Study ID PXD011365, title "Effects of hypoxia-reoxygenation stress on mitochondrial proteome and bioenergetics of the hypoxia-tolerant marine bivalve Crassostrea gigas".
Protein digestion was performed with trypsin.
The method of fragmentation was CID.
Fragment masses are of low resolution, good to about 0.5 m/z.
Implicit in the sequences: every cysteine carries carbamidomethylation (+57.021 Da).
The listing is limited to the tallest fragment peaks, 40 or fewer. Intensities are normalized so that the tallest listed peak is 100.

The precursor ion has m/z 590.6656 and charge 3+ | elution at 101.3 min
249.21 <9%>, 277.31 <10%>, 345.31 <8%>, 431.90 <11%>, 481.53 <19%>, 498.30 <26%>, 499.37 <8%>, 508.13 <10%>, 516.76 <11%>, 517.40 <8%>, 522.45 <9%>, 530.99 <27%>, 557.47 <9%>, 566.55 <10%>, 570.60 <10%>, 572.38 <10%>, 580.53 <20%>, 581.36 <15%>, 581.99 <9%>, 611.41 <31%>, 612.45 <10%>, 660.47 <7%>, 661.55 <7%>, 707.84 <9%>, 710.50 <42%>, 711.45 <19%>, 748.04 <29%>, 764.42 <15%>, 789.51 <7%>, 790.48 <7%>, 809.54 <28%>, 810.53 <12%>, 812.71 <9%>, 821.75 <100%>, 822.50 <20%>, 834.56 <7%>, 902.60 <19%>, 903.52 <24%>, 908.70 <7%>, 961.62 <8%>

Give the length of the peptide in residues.
It contains 15 residues.

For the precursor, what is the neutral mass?
Mass (neutral) 1768.975 Da, computed as (m/z − 1.00728) × 3.

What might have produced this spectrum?
KFVEKDDVVVIGFFK
Confidence: 0.99

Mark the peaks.
498.30 y4
611.41 y5
710.50 y6
809.54 y7
908.70 y8
748.04 y13^2+
821.75 y14^2+
431.90 b7^2+
961.62 b8
481.53 b8^2+
530.99 b9^2+
580.53 b10^2+
812.71 b14^2+ or y14-H2O^2+
499.37 y4 isotope
612.45 y5 isotope
711.45 y6 isotope
810.53 y7 isotope

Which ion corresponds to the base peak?
What appears at m/z 821.75 is y14^2+, namely the last 14 residues (FVEKDDVVVIGFFK), charge 2+.

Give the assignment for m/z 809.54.
The peak at m/z 809.54 is assigned to y7, which represents the last 7 residues (VVIGFFK), charge 1+.

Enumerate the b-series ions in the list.
b7, b8, b9 and b10.

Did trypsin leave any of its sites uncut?
Total missed: 2 (after K1 and K5).